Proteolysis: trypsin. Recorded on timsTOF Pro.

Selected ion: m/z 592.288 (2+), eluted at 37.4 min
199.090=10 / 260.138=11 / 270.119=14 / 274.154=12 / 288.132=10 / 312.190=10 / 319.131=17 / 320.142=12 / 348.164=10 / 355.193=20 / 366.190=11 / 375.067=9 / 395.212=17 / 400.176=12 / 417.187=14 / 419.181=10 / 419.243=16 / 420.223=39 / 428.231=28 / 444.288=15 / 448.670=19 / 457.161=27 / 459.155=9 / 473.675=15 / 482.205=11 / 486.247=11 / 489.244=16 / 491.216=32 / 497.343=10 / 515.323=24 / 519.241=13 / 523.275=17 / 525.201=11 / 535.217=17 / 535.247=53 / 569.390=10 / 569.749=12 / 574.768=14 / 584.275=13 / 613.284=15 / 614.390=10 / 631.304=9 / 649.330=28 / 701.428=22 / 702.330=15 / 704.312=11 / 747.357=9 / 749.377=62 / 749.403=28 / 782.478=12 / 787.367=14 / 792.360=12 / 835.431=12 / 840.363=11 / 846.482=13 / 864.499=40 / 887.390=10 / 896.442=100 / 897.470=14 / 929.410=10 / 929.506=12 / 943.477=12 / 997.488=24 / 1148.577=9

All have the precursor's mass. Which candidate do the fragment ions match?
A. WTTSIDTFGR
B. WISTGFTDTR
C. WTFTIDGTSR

Select C (WTFTIDGTSR).

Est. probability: 0.99
Peak labels: a2 260.138, b2-H2O 270.119, b2 288.132, b3-H2O 417.187, y5 535.247, y6-NH3 631.304, b5 649.330, y7 749.377, y8 896.442, y9 997.488